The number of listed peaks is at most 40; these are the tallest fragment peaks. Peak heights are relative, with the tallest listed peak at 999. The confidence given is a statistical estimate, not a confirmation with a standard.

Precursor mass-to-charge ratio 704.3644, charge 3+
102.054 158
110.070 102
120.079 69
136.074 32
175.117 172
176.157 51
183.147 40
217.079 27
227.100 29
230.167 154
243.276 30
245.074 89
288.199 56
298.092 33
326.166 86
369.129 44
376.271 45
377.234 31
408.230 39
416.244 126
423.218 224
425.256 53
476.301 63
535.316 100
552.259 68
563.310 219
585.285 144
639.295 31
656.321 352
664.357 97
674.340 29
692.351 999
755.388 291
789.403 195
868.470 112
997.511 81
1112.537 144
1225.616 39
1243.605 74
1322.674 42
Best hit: [TMT6plex]-WFEPPLDELVAC[Carbamidomethyl]HLR - 99%
Mods: a TMT 6/10/11-plex tag on the N-terminus and carbamidomethylation on C12
Chemical formula: C95[13C]4H148N23[15N]O25S
Calculated mass: 2110.0873 Da
Matched intensity: 94%
Bonds covered: 14 of 14
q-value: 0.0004
Protein: CSN12-like protein (NEMVEDRAFT_v1g167736, A7S8I2)
Position in protein: 53-67
Protein's organism: Nematostella vectensis
Neutral mass: 2110.071 Da
Residues the ladder does not order: none
Fragment annotation:
102.054  E immonium
110.070  H immonium
120.079  F immonium
175.117  y1+
217.079  internal DE-CO
227.100  internal EP
230.167  tag ion
245.074  internal DE
288.199  y2+
298.092  internal C[Carbamidomethyl]H
326.166  internal PLD
369.129  internal AC[Carbamidomethyl]H
408.230  y3-NH3+
416.244  b1+
423.218  internal PPLD
425.256  y3+
535.316  a2+
552.259  internal PPLDE
563.310  b2+
585.285  y4+
639.295  y5-NH3+
656.321  y5+
664.357  a3+
674.340  b3-H2O+
692.351  b3+
755.388  y6+
789.403  b4+
868.470  y7+
997.511  y8+
1112.537  y9+
1225.616  y10+
1243.605  b8+
1322.674  y11+

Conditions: This one is from Nematostella vectensis. Sample details: material: decellularized mesoglea (extracellular matrix). The sample was digested using trypsin. The experiment used Q Exactive as its mass spectrometer.